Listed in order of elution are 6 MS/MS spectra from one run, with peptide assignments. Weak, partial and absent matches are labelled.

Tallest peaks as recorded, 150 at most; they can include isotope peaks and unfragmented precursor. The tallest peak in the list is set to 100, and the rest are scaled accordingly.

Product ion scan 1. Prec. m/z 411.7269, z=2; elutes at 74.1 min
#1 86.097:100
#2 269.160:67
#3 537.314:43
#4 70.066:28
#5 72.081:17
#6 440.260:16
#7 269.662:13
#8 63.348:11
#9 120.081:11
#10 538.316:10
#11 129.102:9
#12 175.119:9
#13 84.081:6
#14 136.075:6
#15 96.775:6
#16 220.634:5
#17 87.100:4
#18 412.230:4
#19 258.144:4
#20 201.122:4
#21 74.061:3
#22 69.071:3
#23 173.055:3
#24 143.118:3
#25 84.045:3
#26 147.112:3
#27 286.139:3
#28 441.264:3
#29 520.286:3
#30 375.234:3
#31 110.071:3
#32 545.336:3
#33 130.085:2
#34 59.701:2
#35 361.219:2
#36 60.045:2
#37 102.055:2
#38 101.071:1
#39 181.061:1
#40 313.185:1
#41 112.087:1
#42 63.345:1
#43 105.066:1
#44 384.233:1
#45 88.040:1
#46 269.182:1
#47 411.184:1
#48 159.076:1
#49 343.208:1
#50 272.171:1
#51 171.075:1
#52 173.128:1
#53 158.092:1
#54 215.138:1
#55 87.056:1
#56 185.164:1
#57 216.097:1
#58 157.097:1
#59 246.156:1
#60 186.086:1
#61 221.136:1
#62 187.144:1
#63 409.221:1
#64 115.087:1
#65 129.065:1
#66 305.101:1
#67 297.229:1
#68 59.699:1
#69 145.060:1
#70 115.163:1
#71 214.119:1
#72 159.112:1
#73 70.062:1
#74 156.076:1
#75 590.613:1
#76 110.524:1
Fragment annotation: imm. L/I (86.097); y5++ (269.160); y5+ (537.314); imm. P (70.066); y4+ (440.260); y5++ 13C (269.662); y5+ 13C (538.316); y1+ (175.119); y4++ (220.634); imm. L/I 13C (87.100); a3+ (258.144); b2+ (173.055); b3+ (286.139); y4+ 13C (441.264); y5-NH3+ (520.286); imm. R-NH3 (112.087); a1+ (88.040); y3+ (343.208); y2+ (272.171); y1-NH3+ (158.092); y4++ 13C (221.136); a2+ (145.060)
Hits:
1. DGIPPAPR (high, 99%)
Explained intensity: 70% | Backbone bonds with an ion: 6 of 7 | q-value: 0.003 | Stretches of unproven order: D1-G2

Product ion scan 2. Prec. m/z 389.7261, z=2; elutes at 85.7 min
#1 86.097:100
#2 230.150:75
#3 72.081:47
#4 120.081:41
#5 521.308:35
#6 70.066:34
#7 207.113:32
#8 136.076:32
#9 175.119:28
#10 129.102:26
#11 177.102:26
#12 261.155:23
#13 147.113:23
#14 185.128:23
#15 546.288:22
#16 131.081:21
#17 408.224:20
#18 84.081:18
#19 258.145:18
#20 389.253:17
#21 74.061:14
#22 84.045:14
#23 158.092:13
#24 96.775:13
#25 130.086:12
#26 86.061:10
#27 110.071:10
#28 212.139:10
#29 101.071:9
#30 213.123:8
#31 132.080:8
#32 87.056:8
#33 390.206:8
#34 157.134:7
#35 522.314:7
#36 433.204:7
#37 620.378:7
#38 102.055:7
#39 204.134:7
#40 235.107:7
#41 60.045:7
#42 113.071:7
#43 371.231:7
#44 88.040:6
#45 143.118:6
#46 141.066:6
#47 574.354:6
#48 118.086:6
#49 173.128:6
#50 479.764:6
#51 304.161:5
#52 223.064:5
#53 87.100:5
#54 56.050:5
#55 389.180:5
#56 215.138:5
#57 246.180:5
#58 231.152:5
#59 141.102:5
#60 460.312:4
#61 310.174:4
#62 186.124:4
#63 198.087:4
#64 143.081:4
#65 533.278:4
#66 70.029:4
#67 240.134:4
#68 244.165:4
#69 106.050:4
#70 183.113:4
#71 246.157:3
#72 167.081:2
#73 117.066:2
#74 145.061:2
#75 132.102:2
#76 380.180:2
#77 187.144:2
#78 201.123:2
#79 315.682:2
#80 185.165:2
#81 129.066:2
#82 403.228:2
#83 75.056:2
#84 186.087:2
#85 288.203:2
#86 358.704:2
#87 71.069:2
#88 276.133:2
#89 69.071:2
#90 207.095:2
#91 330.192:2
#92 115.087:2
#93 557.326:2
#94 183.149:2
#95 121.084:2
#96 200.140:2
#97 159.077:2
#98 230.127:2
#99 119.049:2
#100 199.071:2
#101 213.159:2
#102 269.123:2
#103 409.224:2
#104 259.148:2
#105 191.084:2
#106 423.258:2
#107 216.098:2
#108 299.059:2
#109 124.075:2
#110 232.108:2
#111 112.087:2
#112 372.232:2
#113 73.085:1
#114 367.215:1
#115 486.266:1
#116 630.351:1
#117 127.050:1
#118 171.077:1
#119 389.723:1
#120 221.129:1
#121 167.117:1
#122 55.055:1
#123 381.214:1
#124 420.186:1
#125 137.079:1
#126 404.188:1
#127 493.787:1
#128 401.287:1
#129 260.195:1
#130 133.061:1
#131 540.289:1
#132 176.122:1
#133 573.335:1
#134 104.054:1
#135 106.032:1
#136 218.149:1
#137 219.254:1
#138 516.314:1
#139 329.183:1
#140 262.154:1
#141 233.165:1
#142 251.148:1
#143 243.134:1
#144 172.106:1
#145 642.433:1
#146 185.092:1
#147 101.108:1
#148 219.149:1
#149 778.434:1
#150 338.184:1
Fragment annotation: imm. L/I (86.097); a2+ (230.150); imm. V (72.081); imm. F (120.081); y5+ (521.308); y1-H2O+ (129.102); y3+ (261.155); y1+ (147.113); a1+ (131.081); y4+ (408.224); imm. K-NH3 (84.081); b2+ (258.145); imm. T (74.061); y1-NH3+ (130.086); y5+ 13C (522.314); y6+ (620.378); y2+ (204.134); b3+ (371.231); imm. L/I 13C (87.100); a2+ 13C (231.152); y2-H2O+ (186.124); b2-H2O+ (240.134); int(VI-CO) (185.165); imm. F 13C (121.084); b1+ (159.077); int(VI) (213.159); y4+ 13C (409.224); b2+ 13C (259.148); b3+ 13C (372.232); imm. V 13C (73.085); precursor++ (389.723); precursor-NH3++ (381.214); imm. K (101.108)
Hits:
1. [Carbamidomethyl]-TVIFGGK (fairly high, 85%)
Explained intensity: 48% | Backbone bonds with an ion: 6 of 6 | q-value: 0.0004 | Stretches of unproven order: none

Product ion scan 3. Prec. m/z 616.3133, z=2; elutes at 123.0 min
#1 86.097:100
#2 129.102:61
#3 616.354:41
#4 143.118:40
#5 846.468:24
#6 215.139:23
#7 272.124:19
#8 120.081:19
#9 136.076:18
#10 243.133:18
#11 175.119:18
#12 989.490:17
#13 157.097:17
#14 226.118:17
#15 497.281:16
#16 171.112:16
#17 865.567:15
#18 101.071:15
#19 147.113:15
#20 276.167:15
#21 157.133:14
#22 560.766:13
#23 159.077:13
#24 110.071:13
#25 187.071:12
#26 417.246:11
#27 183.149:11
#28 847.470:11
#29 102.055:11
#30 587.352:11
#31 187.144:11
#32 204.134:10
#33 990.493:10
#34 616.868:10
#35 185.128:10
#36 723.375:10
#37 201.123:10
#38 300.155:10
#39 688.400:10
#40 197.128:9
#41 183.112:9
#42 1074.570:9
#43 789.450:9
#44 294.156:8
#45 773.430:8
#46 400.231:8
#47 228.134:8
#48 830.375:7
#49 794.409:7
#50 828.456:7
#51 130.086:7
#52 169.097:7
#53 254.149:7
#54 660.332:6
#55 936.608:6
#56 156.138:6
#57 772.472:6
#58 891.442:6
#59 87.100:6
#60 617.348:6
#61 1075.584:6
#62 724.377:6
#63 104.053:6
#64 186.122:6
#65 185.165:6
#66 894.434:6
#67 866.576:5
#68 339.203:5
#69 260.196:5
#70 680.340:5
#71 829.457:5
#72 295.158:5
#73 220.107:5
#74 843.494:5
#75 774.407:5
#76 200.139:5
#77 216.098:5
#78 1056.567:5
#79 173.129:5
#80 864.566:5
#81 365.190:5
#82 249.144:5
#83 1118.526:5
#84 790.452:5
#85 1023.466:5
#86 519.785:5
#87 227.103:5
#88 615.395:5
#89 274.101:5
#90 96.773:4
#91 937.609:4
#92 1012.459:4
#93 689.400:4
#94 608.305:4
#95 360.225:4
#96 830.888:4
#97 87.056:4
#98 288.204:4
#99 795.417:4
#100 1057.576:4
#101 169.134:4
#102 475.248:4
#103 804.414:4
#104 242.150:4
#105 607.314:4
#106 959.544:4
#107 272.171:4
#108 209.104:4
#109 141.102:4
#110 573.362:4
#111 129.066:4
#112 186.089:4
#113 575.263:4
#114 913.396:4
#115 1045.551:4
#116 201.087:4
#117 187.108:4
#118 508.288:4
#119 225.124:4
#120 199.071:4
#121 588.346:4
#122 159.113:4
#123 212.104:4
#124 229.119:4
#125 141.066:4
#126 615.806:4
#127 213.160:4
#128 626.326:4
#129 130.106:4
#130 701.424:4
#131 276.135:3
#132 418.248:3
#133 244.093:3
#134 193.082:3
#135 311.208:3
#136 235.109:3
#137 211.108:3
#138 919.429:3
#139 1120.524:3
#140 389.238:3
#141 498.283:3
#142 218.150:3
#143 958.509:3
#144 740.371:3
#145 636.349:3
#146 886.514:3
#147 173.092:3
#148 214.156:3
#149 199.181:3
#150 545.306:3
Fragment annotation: imm. L/I (86.097); y1-H2O+ (129.102); imm. Q (101.071); y1+ (147.113); a2+ (159.077); b2+ (187.071); imm. E (102.055); y1-NH3+ (130.086); imm. L/I 13C (87.100); y2+ (260.196); y8+ (843.494); b3+ (274.101); y5+ (573.362); y10+ (1045.551); y1-H2O+ 13C (130.106); y6+ (701.424); y3+ (389.238)
Hits:
1. DASDAAQLAELK (medium, 65%)

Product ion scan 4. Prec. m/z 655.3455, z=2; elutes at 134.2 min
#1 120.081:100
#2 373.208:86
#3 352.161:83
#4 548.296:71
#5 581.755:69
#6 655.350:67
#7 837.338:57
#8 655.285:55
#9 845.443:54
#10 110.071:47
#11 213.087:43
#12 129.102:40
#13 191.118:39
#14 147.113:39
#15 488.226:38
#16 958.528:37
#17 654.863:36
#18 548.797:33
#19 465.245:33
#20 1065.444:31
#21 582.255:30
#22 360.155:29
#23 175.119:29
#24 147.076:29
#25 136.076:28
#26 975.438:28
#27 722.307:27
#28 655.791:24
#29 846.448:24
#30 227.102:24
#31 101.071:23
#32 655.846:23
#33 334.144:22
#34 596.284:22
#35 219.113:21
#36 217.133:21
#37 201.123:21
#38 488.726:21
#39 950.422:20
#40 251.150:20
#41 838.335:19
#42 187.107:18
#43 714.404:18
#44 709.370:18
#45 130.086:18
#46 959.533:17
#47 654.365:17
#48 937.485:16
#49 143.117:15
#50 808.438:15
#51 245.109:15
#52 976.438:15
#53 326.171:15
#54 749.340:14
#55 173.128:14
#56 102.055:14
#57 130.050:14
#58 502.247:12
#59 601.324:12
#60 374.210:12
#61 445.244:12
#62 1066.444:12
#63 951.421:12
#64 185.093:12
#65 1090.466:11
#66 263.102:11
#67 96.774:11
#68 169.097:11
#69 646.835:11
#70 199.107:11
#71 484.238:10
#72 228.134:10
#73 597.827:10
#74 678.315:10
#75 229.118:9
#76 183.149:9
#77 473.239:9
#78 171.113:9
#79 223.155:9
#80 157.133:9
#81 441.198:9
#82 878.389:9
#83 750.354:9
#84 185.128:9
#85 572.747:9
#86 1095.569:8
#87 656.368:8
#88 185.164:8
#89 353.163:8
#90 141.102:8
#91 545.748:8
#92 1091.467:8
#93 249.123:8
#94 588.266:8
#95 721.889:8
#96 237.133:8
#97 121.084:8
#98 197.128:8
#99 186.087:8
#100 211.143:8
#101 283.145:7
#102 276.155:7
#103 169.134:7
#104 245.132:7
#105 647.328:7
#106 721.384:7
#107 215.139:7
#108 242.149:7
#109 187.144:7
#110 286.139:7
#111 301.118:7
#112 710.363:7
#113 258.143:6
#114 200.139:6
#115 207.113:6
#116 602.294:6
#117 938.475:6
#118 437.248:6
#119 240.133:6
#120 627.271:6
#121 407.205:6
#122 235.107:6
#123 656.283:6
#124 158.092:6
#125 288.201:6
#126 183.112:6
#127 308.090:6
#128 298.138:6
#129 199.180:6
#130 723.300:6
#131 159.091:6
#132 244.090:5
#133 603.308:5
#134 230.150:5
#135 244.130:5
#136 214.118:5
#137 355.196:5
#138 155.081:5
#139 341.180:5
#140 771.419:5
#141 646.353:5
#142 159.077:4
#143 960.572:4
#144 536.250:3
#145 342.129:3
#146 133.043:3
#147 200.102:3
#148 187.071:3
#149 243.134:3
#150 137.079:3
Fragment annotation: y3+ (373.208); b3+ (352.161); y9++ (548.296); y7+ (845.443); imm. H (110.071); y1-H2O+ (129.102); y1+ (147.113); y8+ (958.528); y9++ 13C (548.797); b4+ (465.245); y7+ 13C (846.448); b5+ (596.284); a2+ (187.107); y6+ (714.404); b6+ (709.370); y1-NH3+ (130.086); y8+ 13C (959.533); b8+ (937.485); b7+ (808.438); int(VEP) (326.171); imm. E (102.055); y4+ (502.247); y5+ (601.324); y3+ 13C (374.210); precursor-NH3++ (646.835); y4-H2O+ (484.238); y10++ (597.827); int(MIVE) (473.239); b3+ 13C (353.163); y2+ (276.155); y2-H2O+ (258.143); a4+ (437.248); y3-H2O+ (355.196)
Hits:
1. DVHLMIVEPEK (high, 99%)
Explained intensity: 33% | Backbone bonds with an ion: 10 of 10 | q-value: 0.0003 | Stretches of unproven order: none

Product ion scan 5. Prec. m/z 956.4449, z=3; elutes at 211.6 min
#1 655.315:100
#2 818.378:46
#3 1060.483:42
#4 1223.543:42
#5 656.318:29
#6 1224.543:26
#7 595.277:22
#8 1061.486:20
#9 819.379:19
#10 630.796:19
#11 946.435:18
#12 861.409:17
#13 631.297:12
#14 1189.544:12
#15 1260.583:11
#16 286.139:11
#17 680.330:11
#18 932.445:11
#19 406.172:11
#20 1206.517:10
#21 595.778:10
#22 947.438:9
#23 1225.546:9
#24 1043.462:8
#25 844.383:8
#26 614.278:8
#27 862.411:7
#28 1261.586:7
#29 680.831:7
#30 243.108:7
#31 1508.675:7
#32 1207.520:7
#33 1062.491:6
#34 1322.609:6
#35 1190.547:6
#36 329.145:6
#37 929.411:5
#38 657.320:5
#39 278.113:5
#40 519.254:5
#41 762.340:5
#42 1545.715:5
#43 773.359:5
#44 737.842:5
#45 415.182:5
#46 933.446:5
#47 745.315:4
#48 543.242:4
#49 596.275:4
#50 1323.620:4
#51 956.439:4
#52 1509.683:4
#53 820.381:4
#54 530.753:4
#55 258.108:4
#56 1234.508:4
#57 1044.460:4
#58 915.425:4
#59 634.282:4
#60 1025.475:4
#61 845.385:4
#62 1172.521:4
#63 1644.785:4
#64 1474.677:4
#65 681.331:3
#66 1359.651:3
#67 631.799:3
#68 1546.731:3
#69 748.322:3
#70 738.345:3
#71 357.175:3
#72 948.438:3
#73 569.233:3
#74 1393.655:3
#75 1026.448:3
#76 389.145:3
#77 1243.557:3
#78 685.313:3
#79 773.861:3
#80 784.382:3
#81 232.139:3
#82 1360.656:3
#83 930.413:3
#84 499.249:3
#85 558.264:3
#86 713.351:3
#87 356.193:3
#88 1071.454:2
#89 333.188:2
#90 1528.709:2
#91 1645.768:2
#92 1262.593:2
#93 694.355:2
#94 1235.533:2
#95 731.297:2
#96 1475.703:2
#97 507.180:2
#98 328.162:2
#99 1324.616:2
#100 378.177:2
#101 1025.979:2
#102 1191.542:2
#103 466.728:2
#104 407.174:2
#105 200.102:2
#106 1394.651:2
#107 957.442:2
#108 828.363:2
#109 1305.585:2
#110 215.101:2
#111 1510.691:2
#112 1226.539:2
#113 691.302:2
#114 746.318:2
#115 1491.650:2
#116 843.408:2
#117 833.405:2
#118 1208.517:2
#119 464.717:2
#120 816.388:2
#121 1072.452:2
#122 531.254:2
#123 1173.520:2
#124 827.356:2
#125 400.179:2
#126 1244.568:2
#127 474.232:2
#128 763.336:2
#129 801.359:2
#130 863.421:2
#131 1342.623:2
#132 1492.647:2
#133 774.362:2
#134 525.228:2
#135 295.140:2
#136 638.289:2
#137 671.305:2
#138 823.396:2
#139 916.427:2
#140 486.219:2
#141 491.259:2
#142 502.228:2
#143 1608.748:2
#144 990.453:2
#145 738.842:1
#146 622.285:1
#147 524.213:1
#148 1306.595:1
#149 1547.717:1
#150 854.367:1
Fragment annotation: y7+ (655.315); y8+ (818.378); y10+ (1060.483); y11+ (1223.543); y7+ 13C (656.318); y11+ 13C (1224.543); y10+ 13C (1061.486); y8+ 13C (819.379); y9+ (946.435); b8+ (861.409); b11+ (1189.544); b12+ (1260.583); int(AVD) (286.139); b9+ (932.445); int(YNQ) (406.172); y11-NH3+ (1206.517); y9+ 13C (947.438); y11+ 13C2 (1225.546); b8-NH3+ (844.383); b8+ 13C (862.411); b12+ 13C (1261.586); int(NQ) (243.108); y14+ (1508.675); y11-NH3+ 13C (1207.520); y10+ 13C2 (1062.491); y12+ (1322.609); b11+ 13C (1190.547); int(AQE) (329.145); y9-NH3+ (929.411); y7+ 13C2 (657.320); int(NY) (278.113); b5+ (519.254); b7+ (762.340); b15+ (1545.715); int(EAVD) (415.182); b9+ 13C (933.446); b7-NH3+ (745.315); y12+ 13C (1323.620); precursor+++ (956.439); y14+ 13C (1509.683); y8+ 13C2 (820.381); int(QE) (258.108); b9-NH3+ (915.425); b6+ (634.282); b8-NH3+ 13C (845.385); b11-NH3+ (1172.521); b16+ (1644.785); b14+ (1474.677); b13+ (1359.651); b15+ 13C (1546.731); int(AVDA) (357.175); y9+ 13C2 (948.438); int(YNQY) (569.233); y13+ (1393.655); b12-NH3+ (1243.557); y2+ (232.139); b13+ 13C (1360.656); y9-NH3+ 13C (930.413); y6+ (558.264); b4+ (356.193); y3+ (333.188); b12+ 13C2 (1262.593); y7++ (328.162); y12+ 13C2 (1324.616); b11+ 13C2 (1191.542); int(YNQ) 13C (407.174); int(AQ) (200.102); y13+ 13C (1394.651); y12-NH3+ (1305.585); int(VD) (215.101); y14+ 13C2 (1510.691); y11+ 13C3 (1226.539); b7-NH3+ 13C (746.318); y14-NH3+ (1491.650); y11-NH3+ 13C2 (1208.517); y9-H2O++ (464.717); b11-NH3+ 13C (1173.520); b12-NH3+ 13C (1244.568); b7+ 13C (763.336); y8-NH3+ (801.359); b8+ 13C2 (863.421); b13-NH3+ (1342.623); y14-NH3+ 13C (1492.647); y7-NH3+ (638.289); b9-NH3+ 13C (916.427); a5+ (491.259); b5-NH3+ (502.228); y12-NH3+ 13C (1306.595)
Hits:
1. LAGNYDQVAQEAVDAVYNQYPN[Ammonia-loss]GATGR (medium, 70%)

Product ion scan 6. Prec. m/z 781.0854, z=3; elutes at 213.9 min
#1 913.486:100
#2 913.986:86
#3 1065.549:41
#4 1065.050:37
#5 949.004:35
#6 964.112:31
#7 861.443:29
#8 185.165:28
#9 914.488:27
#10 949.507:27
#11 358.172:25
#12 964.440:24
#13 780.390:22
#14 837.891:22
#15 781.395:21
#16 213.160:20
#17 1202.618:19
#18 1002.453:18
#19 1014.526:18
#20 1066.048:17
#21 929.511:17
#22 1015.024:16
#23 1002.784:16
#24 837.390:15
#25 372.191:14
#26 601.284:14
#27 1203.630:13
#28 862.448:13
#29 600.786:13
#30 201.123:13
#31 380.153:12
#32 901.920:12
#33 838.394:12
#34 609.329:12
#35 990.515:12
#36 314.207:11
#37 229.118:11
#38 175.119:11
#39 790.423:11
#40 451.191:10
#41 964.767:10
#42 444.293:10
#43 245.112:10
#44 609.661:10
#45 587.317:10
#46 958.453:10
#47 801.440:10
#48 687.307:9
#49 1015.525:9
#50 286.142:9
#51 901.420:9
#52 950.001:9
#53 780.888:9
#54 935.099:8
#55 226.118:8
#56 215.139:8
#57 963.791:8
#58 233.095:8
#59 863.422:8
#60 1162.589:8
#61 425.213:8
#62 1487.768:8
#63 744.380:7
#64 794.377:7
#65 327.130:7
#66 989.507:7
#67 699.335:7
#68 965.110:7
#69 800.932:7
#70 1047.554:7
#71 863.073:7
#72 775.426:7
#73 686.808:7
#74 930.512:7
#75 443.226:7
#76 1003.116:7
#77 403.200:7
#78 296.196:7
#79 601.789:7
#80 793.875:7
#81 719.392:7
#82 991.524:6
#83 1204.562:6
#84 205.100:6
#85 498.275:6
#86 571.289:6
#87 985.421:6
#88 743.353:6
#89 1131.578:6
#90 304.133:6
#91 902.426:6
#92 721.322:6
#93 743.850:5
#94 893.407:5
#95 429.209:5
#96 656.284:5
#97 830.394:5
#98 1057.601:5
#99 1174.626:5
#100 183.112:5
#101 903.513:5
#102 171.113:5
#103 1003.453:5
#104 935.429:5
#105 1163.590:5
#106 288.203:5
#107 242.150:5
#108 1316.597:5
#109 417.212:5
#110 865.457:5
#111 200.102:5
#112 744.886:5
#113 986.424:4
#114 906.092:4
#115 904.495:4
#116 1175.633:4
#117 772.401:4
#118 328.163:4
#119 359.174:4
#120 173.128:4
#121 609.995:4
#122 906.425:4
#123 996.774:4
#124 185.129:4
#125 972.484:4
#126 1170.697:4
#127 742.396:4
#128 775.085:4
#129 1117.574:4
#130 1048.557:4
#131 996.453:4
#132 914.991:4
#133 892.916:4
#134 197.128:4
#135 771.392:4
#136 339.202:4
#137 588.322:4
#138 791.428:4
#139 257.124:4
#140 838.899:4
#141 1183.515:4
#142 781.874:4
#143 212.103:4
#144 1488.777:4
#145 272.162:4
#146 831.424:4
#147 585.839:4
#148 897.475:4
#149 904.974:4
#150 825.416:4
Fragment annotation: y17++ (913.486); y17++ 13C (913.986); y20++ 13C (1065.549); y20++ (1065.050); y18++ (949.004); a2+ (185.165); y17++ 13C2 (914.488); y18++ 13C (949.507); b2+ (213.160); y19++ (1014.526); y20++ 13C2 (1066.048); y9+ (929.511); y19++ 13C (1015.024); b3+ (314.207); y1+ (175.119); y4+ (444.293); y7+ (801.440); y19++ 13C2 (1015.525); int(DGL) (286.142); y18++ 13C2 (950.001); y14+ (1487.768); y15++ (800.932); precursor-H2O+++ 13C (775.426); y9+ 13C (930.512); b3-H2O+ (296.196); b5-H2O+ (498.275); int(TMA) (304.133); int(PQISDD) (656.284); y10+ (1057.601); int(GAL) (242.150); precursor-H2O+++ (775.085); y17++ 13C3 (914.991); int(PQI) (339.202); y14+ 13C (1488.777); y17-NH3++ (904.974)
Hits:
1. VLTMAPQISDDLKGALEDGLVR (high, 99%)
Explained intensity: 40% | Backbone bonds with an ion: 11 of 21 | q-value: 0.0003 | Stretches of unproven order: V1-L2, P6-Q7, S9-L12, G14-A15, L16-D18, G19-V21

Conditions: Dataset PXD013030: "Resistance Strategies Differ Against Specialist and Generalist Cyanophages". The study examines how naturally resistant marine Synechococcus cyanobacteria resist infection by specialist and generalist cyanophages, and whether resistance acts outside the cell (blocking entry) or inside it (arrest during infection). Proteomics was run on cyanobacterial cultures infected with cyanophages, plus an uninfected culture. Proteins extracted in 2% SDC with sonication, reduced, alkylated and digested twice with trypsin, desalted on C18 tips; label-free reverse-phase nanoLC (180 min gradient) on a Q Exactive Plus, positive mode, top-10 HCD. Recorded for this sample: organism: Synechococcus; treatment: cyanophage infection. Proteolysis: trypsin. Fragmentation technique: HCD.